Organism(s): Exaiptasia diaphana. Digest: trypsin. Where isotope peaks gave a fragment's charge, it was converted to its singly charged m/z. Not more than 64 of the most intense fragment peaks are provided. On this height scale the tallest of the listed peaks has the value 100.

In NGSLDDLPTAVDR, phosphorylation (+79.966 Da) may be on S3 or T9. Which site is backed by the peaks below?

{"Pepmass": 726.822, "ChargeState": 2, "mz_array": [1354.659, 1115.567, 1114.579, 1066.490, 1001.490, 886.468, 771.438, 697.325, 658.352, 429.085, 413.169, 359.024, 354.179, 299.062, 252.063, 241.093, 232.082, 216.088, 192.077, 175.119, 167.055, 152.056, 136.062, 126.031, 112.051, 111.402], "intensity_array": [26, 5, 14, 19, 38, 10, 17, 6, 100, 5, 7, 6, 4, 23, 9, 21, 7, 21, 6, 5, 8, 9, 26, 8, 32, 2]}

S3 bears the modification, and the peptide is NGS[Phospho]LDDLPTAVDR. It is S3, and not T9, that fits y(6) at 658.352, y(7) at 771.438 and y(9) at 1001.490.

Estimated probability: 0.99
Fragment ions: 175.119 is y(1); 241.093 is b(3)-H3PO4; 354.179 is b(4)-H3PO4; 658.352 is y(6); 771.438 is y(7); 886.468 is y(8); 1001.490 is y(9); 1114.579 is y(10)